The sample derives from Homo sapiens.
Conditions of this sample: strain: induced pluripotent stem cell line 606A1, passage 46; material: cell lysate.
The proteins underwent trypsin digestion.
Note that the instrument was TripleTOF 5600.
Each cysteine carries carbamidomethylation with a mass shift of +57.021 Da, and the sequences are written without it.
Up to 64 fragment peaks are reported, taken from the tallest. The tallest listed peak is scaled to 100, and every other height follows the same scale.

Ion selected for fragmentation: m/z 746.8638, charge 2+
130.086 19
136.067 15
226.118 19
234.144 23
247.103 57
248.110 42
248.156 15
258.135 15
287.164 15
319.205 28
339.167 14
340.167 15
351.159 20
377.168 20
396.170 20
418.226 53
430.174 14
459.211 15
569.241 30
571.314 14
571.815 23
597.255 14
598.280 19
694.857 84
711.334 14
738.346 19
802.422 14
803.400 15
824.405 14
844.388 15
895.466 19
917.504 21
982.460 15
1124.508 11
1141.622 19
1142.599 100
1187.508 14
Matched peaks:
y2: 234.144
y1-NH3: 130.086
b2: 226.118
b6: 598.280
prec-NH3++: 738.346
y8: 895.466
y6: 711.334
y7: 824.405
Peptide call: QPETAAALEAYNSK
Reliability: 90%
Not ruled out: none in contention
PTMs: none; Mass error: -5.0 ppm; Cleavages seen: 5 of 13; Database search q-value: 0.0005; Protein: Isoform 11 of CKLF-like MARVEL transmembrane domain-containing protein 1 (CMTM1, Q8IZ96-11); Residues: 20-33; Species: Homo sapiens; Measured neutral mass: 1491.713 Da; Order taken from the database: Q1-P2, E3-A6, E9-N12, S13-K14